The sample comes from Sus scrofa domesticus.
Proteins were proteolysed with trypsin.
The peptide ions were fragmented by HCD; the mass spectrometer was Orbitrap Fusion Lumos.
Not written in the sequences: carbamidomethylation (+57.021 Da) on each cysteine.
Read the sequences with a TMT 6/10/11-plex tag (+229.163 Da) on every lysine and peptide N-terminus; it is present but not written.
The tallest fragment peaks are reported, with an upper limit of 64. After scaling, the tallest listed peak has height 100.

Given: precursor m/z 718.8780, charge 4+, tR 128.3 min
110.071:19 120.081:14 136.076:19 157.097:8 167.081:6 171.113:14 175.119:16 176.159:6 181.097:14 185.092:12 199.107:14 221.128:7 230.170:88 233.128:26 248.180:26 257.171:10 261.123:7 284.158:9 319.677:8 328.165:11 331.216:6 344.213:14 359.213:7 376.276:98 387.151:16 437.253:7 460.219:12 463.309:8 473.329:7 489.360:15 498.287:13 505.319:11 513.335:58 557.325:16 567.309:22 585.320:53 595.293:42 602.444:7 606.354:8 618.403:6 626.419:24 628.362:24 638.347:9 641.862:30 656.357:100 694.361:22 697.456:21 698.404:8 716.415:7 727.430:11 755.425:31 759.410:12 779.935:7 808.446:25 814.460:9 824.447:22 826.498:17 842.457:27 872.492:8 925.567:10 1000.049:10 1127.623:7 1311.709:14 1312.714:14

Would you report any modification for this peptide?
None to report.

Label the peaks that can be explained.
ion	m/z
y1	376.28
y2	513.34
y2(2+)	257.17
y3	626.42
y4	697.46
y5	826.50
y6	925.57
y8	1127.62
y10	1311.71
b2	344.21
b4	498.29
b5	585.32
b6	656.36
b7	755.43
b8	842.46
b5-18	567.31
b6-18	638.35
b8-18	824.45
a5	557.33
a6	628.36
a7	727.43
a8	814.46
int(SP-28)	157.10
int(SP-18)	167.08
int(AV)	171.11
int(PT-18)	181.10
int(SP)	185.09
int(PT)	199.11
int(PY-28)	233.13
int(PY)	261.12
int(VSP)	284.16
int(PSSD)	387.15
int(PTFN)	460.22
immonium H	110.07
immonium F	120.08
immonium Y	136.08
tag ion	230.17
y10 iso1	1312.71

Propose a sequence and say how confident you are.
GGPGSAVSPYPTFNPSSDVEALHK
Confidence: 99%

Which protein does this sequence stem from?
Annexin (A0A8D0RRW8), residues 43 to 66 (not unique: other genes encoding it, 5).

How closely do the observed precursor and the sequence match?
Computed m/z 718.8775, giving +0.7 ppm error.

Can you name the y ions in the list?
y1, y2, y3, y4, y5, y6, y8 and y10.